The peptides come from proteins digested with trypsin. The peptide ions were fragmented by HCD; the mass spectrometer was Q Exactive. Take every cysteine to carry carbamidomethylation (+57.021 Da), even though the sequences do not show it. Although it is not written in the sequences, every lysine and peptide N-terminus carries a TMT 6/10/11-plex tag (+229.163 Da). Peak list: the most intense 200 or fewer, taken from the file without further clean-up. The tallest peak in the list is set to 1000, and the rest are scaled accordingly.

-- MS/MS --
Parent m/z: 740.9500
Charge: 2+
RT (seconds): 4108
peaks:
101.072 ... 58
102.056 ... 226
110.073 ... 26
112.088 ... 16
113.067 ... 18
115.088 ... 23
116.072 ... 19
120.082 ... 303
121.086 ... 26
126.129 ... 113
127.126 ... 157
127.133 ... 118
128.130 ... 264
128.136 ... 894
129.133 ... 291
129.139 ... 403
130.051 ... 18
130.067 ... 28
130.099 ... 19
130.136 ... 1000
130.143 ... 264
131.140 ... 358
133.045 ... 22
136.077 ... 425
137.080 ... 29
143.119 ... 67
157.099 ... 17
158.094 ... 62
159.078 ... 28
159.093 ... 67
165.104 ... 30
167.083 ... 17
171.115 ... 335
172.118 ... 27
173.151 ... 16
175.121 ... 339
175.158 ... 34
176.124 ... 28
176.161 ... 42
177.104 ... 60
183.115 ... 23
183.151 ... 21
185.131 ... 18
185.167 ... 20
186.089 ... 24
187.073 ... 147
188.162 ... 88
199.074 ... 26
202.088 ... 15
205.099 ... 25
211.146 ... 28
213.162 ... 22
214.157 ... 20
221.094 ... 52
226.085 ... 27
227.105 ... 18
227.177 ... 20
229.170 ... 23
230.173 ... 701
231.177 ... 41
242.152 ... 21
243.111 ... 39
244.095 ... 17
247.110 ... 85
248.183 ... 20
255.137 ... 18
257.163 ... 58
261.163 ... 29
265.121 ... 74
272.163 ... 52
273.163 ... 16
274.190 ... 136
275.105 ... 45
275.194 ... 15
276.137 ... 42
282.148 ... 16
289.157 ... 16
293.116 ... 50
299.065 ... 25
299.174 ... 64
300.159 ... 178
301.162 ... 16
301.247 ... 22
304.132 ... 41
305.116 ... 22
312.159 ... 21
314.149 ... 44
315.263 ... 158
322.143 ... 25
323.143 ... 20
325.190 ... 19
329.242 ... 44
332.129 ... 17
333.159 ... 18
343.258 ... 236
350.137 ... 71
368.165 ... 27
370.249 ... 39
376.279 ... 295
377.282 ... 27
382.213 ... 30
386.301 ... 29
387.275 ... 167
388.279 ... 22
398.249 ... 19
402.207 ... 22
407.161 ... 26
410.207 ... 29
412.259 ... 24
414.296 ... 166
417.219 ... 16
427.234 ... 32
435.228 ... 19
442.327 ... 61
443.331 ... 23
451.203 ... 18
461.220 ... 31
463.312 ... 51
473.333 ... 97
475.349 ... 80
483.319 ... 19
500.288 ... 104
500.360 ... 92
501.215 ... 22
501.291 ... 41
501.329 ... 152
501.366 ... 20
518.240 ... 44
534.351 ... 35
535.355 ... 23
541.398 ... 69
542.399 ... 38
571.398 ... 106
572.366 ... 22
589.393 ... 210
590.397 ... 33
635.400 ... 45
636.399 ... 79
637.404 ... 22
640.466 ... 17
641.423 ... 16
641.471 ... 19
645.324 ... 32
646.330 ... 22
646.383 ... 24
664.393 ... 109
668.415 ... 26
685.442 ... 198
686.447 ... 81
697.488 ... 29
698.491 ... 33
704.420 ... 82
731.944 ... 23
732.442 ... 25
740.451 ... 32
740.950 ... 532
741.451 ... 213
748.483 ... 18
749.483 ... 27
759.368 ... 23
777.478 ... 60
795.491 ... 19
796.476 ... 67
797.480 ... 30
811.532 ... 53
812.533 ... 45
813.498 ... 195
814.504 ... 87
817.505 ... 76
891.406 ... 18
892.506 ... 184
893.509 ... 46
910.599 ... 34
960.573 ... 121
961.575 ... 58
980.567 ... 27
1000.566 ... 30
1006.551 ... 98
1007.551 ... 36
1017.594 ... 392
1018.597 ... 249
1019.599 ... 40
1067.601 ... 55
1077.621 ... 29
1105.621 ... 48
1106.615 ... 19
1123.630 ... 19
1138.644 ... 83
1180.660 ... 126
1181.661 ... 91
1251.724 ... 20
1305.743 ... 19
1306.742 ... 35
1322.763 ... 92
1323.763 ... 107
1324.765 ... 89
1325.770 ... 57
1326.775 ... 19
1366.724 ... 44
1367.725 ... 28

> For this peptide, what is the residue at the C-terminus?
Residue: lysine (K).

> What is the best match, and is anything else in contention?
LASYLDNVK
Reliability: secure, 99%

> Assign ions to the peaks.
y1 376.279, y2 475.349, y3 589.393, y4 704.420, y5 817.505, y6 980.567, y7 1067.601, y8 1138.644, b1 343.258, b2 414.296, b3 501.329, b4 664.393, b5 777.478, b6 892.506, b7 1006.551, b8 1105.621, y3-NH3 572.366, b3-H2O 483.319, b4-H2O 646.383, a1 315.263, a2 386.301, a3 473.333, a4 636.399, a5 749.483, a8 1077.621, precursor-H2O++ 731.944, precursor-NH3++ 732.442, precursor++ 740.950, int(ASY-H2O) 304.132, int(ASY) 322.143, int(ASYL) 435.228, imm Y 136.077, whole tag 230.173, reporter 126.129, reporter 127.126, reporter 127.133, reporter 128.130, reporter 128.136, reporter 129.133, reporter 129.139, reporter 130.136, reporter 130.143, reporter 131.140, imm Y 13C 137.080, whole tag 13C 231.177, y1 13C 377.282, y3 13C 590.397, a4 13C 637.404, precursor++ 13C 741.451, b6 13C 893.509, b7 13C 1007.551, b8 13C 1106.615

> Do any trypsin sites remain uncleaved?
No missed sites.

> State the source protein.
Keratin, type I cytoskeletal 28 (Krt28, A6BLY7, Mus musculus), residues 95 to 103.

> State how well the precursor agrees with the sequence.
Calc. m/z 740.9424, error +10.2 ppm.

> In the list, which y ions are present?
y1, y2, y3, y4, y5, y6, y7 and y8.